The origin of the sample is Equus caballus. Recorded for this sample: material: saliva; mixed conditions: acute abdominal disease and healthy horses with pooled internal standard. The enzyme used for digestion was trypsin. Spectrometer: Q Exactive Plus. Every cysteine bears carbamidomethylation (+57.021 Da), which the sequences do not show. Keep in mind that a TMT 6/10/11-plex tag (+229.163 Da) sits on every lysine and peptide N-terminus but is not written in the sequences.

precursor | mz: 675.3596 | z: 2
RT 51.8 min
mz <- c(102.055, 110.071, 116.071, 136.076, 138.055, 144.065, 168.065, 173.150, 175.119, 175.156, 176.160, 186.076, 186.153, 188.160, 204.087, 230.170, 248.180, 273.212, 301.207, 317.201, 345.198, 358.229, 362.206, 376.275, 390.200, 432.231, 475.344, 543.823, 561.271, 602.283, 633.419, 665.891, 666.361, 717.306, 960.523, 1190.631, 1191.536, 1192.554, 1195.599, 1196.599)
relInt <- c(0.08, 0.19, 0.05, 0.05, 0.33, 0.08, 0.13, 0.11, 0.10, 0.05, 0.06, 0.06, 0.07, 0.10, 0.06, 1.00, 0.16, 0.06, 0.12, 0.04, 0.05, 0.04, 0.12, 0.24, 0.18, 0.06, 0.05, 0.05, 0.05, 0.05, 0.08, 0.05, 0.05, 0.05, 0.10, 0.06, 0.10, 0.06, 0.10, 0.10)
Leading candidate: CPDDASVK (confidence 99%)
Theoretical neutral mass: 1348.7062 Da
Error: -1.2 ppm
Share of listed intensity explained: 44%
Precursor neutral mass: 1348.705 Da
Order taken from the database: A5-S6
Assignments: {"376.275": "y1", "475.344": "y2", "633.419": "y4", "432.231": "y6++", "960.523": "y7", "390.200": "b1", "602.283": "b3", "717.306": "b4", "362.206": "a1", "666.361": "p-H2O++", "230.170": "intact tag"}